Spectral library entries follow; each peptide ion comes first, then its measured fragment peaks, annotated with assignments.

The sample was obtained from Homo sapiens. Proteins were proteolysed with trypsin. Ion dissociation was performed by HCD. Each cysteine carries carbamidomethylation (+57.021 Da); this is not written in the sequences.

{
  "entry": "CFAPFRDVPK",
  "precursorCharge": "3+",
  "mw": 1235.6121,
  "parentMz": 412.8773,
  "productMz": [129.102,120.081,280.111,429.745,600.383,244.165,147.113,263.085,133.043,130.086,110.071,465.265,615.324,587.290,199.180,201.123,185.165,317.217,563.355,516.256,136.076,686.339,858.481,233.132,169.133,380.742,438.695,226.154,325.067,658.366,380.240,487.295,191.118,175.119,204.134,102.001,141.102,343.233,734.358,596.295],
  "relInt": [1000,977,911,771,743,712,644,461,438,417,403,401,377,361,357,346,334,322,303,294,271,265,262,260,235,227,224,224,196,195,189,188,186,177,173,158,143,140,134,133],
  "annotation": ["y1-H2O","immonium F","a2","y7++","","y2","y1","","a1","y1-NH3","","y8++","internal PFRDV","","","","","","","internal PFRD","","","y7","","","","b7-H2O++","y2-H2O","","","","","","","","","","y3","",""]
}
P(correct): 99%